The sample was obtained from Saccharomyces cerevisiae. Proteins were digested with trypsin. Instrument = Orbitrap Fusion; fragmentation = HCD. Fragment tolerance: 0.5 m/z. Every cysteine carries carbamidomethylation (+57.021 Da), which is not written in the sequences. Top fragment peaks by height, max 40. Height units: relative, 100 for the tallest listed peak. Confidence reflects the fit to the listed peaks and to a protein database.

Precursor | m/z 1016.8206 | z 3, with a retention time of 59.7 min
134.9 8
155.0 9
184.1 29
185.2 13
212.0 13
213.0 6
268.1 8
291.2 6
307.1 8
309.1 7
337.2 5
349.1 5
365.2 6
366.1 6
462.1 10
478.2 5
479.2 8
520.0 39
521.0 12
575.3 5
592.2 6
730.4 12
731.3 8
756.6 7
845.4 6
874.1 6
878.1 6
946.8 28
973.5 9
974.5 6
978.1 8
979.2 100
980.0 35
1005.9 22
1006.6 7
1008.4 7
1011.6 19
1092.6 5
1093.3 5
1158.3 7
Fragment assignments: 730.4 [y6], 845.4 [y7 +D], 756.6 [y14++], 878.1 [y17++ +ATA], 978.1 [y19++ +SI], 1092.6 [y21++ +ND], 1158.3 [y22++ +M], 946.8 [y28+++], 212.0 [b2 +NP], 309.1 [b3 +P], 155.0 [b3++], 479.2 [b5 +GI], 592.2 [b6 +L], 291.2 [b3-H2O], 349.1 [b4-NH3], 462.1 [b5-NH3], 575.3 [b6-NH3], 184.1 [a2], 979.2 [b10 or y29+++]
Likeliest peptide: NPPGILAAMNDSIATAHADSNAADQAFAQR(+10), confident
Mods: a heavy SILAC label on R30; Mass error: +0.2 ppm; Bond coverage: 11 of 29; Protein match: Myosin-3 (MYO3, P36006); Protein positions: 475-504; Species: Saccharomyces cerevisiae; Neutral mass: 3047.440 Da; Stretches of unproven order: N1-P2, G4-I5, N10-D11, S12-I13, A14-A16, H17-A23, Q25-R30